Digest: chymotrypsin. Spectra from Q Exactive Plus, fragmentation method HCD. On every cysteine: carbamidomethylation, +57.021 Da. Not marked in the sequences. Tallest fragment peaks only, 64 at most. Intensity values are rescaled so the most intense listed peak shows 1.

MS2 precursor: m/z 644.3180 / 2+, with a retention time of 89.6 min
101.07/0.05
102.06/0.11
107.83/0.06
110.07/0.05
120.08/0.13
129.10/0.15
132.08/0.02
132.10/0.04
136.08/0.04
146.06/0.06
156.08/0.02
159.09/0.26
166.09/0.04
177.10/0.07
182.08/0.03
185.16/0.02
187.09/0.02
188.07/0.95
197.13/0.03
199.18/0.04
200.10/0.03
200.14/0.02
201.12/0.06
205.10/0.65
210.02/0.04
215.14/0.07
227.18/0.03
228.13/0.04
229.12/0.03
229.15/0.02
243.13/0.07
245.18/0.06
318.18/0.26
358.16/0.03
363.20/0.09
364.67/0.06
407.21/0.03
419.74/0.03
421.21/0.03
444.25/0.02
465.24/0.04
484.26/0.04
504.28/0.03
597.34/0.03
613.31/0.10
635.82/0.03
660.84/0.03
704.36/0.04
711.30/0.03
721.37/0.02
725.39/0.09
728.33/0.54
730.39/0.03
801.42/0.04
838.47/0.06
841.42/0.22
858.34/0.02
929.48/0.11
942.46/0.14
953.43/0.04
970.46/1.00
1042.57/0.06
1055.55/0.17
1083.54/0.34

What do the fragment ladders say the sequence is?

The precursor's neutral mass is 1286.621 Da, given m/z 644.3180 and charge 2+.

b series read N-terminus first; origin at a proton (1.007):
b 484.26: +483.25 = a gap of unknown composition
b 613.31: +129.05 = E
b 728.33: +115.02 = D
b 841.42: +113.09 = L/I
b 970.46: +129.04 = E
b 1083.54: +113.08 = L/I
From the end of the b ladder to the whole peptide (MH+, less water): 186.08 = W

Result: (483.25 Da)EDLELW, incomplete where a mass is shown. Read L as L or I.

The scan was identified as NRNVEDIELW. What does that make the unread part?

NRNV weighs 483.255, for the gap of 483.25.
Peptide mass: 1286.626 Da (calculated).

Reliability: 99%
Fragment ions:
205.10 → y1
318.18 → y2
484.26 → b4
613.31 → b5
728.33 → b6
364.67 → b6^2
841.42 → b7
421.21 → b7^2
970.46 → b8
1083.54 → b9
187.09 → y1-H2O
711.30 → b6-NH3
953.43 → b8-NH3
942.46 → a8
1055.55 → a9
201.12 → int. VE-CO
215.14 → int. IE-CO
229.12 → int. VE
243.13 → int. IE
358.16 → int. EDI
102.06 → imm(E)
159.09 → imm(W)